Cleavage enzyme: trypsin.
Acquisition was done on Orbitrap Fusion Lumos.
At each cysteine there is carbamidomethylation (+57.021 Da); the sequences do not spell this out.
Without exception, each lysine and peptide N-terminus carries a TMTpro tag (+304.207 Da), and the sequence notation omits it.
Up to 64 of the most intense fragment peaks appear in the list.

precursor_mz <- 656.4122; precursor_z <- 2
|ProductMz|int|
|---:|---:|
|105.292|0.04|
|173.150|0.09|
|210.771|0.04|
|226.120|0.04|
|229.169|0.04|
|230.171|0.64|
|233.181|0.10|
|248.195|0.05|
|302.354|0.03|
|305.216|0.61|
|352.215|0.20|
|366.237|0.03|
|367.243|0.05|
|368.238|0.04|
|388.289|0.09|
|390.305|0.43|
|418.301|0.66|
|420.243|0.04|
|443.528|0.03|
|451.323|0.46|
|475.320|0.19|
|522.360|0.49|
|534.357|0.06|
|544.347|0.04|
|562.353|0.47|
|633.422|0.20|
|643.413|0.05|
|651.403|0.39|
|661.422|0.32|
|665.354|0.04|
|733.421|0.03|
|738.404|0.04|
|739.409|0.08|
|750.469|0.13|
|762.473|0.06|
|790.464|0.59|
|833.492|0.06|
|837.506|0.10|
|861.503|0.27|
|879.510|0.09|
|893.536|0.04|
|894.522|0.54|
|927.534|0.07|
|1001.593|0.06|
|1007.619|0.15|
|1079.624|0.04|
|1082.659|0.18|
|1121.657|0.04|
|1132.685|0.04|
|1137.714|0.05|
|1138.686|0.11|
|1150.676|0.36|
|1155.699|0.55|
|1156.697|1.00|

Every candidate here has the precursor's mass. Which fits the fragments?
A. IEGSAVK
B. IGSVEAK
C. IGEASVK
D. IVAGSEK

Candidate B, IGSVEAK. Totals of matched b and y ions: 4 for A, 12 for B, 6 for C and 4 for D.

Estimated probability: 99%
Peak annotations:
y1 451.323
y2 522.360
y3 651.403
y4 750.469
y5 837.506
y6 894.522
b1 418.301
b2 475.320
b3 562.353
b4 661.422
b5 790.464
b6 861.503
b3-H2O 544.347
b4-H2O 643.413
a1 390.305
a3 534.357
a5 762.473
intact tag 305.216